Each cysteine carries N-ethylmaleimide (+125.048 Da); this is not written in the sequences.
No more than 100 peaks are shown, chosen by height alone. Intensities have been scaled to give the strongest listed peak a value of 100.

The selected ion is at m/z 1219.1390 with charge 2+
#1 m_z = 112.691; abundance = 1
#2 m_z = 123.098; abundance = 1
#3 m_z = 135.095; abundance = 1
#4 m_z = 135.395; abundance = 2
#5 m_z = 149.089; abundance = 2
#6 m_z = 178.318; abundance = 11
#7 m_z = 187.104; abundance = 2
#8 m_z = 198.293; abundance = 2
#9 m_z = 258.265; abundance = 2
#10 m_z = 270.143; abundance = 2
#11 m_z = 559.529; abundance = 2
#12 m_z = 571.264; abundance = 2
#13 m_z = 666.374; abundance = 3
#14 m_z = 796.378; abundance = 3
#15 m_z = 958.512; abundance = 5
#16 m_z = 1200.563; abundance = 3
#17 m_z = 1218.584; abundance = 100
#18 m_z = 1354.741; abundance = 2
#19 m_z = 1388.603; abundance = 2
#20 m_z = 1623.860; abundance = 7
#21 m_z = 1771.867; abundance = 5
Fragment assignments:
m/z 187.104: y2 +PA
m/z 666.374: y7
m/z 1354.741: y15
m/z 1623.860: y18 +PTA
m/z 571.264: b6
m/z 1771.867: b20
m/z 270.143: y3-H2O
m/z 796.378: b9-H2O
Best match: DEAALAATAPTAPAAHAAAVPLPATPA
Confidence: 60%
Lower-ranked matches: anything else [40%]
Neutral mass: 2436.263 Da

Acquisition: The study's record names Yarrowia lipolytica and Rhodotorula toruloides. Recorded for this sample: strain: IFO0880; material: cells; method: label-free data-dependent acquisition, Orbitrap Fusion Lumos. The proteins underwent trypsin digestion. Tandem mass spectra were obtained by HCD.